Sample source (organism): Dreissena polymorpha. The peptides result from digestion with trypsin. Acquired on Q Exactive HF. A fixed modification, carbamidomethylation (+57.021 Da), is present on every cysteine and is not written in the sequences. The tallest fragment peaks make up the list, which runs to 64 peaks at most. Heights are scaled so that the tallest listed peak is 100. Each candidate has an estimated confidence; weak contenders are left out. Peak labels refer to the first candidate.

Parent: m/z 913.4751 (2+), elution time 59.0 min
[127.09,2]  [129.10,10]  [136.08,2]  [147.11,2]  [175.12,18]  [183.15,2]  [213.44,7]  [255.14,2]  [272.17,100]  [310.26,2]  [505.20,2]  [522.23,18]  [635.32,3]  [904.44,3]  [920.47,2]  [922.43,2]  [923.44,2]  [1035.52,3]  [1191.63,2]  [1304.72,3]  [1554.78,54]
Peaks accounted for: y1 at 175.12 | y2 at 272.17 | y11 at 1191.63 | y12 at 1304.72 | b4 at 522.23 | b5 at 635.32 | b14 at 1554.78 | y2-17 at 255.14 | b4-17 at 505.20 | Y immonium at 136.08
Match: RSYDIPPPALELSDPR, probability 0.90
Modified residues: none
Molecular formula: C81H128N22O26
Monoisotopic mass: 1824.9370 Da
Mass error: -0.7 ppm
Share of listed intensity explained: 85%
Bonds covered: 4 of 15
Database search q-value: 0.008
From protein: Phosphoglycerate mutase (DPMN_164016, A0A9D4ESX3)